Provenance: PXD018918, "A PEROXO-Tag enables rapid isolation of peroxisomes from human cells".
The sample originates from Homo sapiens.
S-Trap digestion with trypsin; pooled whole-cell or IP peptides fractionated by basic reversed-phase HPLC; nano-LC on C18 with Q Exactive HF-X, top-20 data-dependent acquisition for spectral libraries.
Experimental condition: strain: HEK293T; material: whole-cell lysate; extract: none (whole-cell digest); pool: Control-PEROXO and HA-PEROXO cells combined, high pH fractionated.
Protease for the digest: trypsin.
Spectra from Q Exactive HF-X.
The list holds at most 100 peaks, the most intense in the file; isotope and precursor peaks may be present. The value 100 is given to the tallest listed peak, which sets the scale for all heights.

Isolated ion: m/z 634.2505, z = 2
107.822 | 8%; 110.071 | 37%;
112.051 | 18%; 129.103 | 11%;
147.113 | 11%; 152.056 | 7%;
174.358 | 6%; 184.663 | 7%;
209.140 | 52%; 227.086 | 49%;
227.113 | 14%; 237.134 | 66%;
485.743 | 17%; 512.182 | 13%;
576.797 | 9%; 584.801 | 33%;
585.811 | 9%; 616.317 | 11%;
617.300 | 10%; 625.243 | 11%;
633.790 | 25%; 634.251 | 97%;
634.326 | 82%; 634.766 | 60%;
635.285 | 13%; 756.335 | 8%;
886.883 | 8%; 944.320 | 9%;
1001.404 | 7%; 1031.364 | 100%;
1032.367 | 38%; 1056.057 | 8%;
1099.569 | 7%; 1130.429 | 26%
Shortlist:
1. HVSSETDESC(+45.99)K [99%]
PTMs: methylthio (MMTS) blocking on C10 | Calculated mass: 1266.4857 Da | Intensity explained: 52% | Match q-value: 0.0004 | From protein: Regulation of nuclear pre-mRNA domain-containing protein 1A (RPRD1A, Q96P16) | Protein positions: 91-101 | Observed mass: 1266.486 Da | Stretches of unproven order: S3-D7, E8-C10
Labelled peaks:
1031.36 → y9
634.25 → precursor^2
237.13 → b2
209.14 → a2
1032.37 → y9 iso1
110.07 → imm(H)
1130.43 → y10
512.18 → y4
147.11 → y1
625.24 → precursor-18^2
129.10 → y1-18